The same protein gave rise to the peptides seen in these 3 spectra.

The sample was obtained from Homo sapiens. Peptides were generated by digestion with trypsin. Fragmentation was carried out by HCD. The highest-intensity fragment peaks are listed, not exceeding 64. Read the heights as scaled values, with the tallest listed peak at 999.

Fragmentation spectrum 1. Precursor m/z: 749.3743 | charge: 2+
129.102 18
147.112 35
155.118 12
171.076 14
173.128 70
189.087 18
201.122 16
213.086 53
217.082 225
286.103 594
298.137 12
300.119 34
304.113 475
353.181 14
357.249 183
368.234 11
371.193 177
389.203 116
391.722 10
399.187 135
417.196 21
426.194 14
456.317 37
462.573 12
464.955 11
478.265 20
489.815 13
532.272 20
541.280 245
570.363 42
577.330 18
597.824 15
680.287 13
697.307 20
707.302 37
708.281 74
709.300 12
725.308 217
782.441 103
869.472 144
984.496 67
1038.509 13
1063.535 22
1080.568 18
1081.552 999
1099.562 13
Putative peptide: TDSIPN[Deamidated]SPDNVPLK
Match probability: 0.99
Ions assigned:
- 1081.552: y10
- 286.103: b3-H2O
- 304.113: b3
- 541.280: y10^2
- 217.082: b2
- 357.249: y3
- 869.472: y8
- 399.187: b4-H2O
- 389.203: a4
- 782.441: y7
- 173.128: SI-CO internal
- 984.496: y9
- 213.086: PN[Deamidated] internal
- 570.363: y5
- 456.317: y4
- 147.112: y1
- 300.119: PN[Deamidated]S internal
- 1063.535: y10-H2O
- 417.196: b4
- 532.272: y10-H2O^2
- 129.102: y1-H2O
- 189.087: a2
- 201.122: SI internal
- 597.824: y11^2
- 391.722: y7^2

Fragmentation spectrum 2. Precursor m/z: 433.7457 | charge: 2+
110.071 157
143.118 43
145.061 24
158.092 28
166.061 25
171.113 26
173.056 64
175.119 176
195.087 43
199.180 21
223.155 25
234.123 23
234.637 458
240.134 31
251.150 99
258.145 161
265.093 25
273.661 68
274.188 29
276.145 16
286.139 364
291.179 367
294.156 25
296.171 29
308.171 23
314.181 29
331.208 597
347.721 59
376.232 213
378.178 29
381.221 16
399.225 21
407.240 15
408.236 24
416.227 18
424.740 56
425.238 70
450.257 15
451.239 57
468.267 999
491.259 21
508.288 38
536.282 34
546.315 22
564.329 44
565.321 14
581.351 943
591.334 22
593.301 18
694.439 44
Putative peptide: DGILHGVR
Match probability: 0.99
Ions assigned:
- 468.267: y4
- 581.351: y5
- 331.208: y3
- 234.637: y4^2
- 291.179: y5^2
- 286.139: b3
- 376.232: y7^2
- 175.119: y1
- 258.145: a3
- 110.071: imm(H)
- 251.150: LH internal
- 173.056: b2
- 347.721: y6^2
- 451.239: y4-NH3
- 424.740: p-H2O^2
- 694.439: y6
- 564.329: y5-NH3
- 143.118: GI-CO internal
- 195.087: HG internal
- 508.288: a5
- 536.282: b5
- 274.188: y2
- 314.181: y3-NH3
- 158.092: y1-NH3
- 171.113: GI internal
- 294.156: HGV internal
- 223.155: LH-CO internal
- 145.061: a2
- 308.171: LHG internal
- 399.225: b4
- 593.301: b6
- 450.257: y4-H2O
- 407.240: LHGV internal

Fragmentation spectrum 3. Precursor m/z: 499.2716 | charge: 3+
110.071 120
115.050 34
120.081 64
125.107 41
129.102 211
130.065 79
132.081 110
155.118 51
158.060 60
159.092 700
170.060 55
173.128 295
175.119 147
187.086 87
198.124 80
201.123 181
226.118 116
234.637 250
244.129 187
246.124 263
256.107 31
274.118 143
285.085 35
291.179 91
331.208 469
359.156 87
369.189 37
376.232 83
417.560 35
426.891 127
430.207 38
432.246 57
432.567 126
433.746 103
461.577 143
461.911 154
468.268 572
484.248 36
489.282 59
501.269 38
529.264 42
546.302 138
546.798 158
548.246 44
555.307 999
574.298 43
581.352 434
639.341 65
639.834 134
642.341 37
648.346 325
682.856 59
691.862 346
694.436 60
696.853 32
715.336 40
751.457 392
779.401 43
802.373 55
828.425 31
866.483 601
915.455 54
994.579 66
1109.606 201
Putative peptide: LSWN[Deamidated]KDGILHGVR
Match probability: 0.99
Ions assigned:
- 555.307: y10^2
- 159.092: imm(W)
- 866.483: y8
- 468.268: y4
- 331.208: y3
- 581.352: y5
- 751.457: y7
- 691.862: y12^2
- 648.346: y11^2
- 173.128: a2
- 246.124: SW-CO internal
- 234.637: y4^2
- 1109.606: y10
- 244.129: N[Deamidated]K internal
- 201.123: b2
- 546.798: y10-NH3^2
- 461.911: y12^3 iso1
- 175.119: y1
- 461.577: y12^3
- 274.118: SW internal
- 546.302: y10-H2O^2
- 639.834: y11-NH3^2
- 432.567: y11^3
- 110.071: imm(H)
- 433.746: y8^2
- 291.179: y5^2
- 359.156: N[Deamidated]KD internal
- 376.232: y7^2
- 994.579: y9
- 639.341: y11-H2O^2
- 694.436: y6
- 682.856: y12-H2O^2
- 489.282: y9-NH3^2
- 802.373: b7
- 915.455: b8
- 574.298: b10-H2O^2
- 430.207: WN[Deamidated]K internal
- 369.189: b3-H2O
- 256.107: SW-H2O internal

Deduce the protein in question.
Tumor necrosis factor ligand superfamily member 8 (TNFSF8, P32971).

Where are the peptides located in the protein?
TDSIPNSPDNVPLK (65-78), LSWNKDGILHGVR (113-125), DGILHGVR (118-125).

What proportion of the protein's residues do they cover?
Of 234 residues, they cover 27 (12%).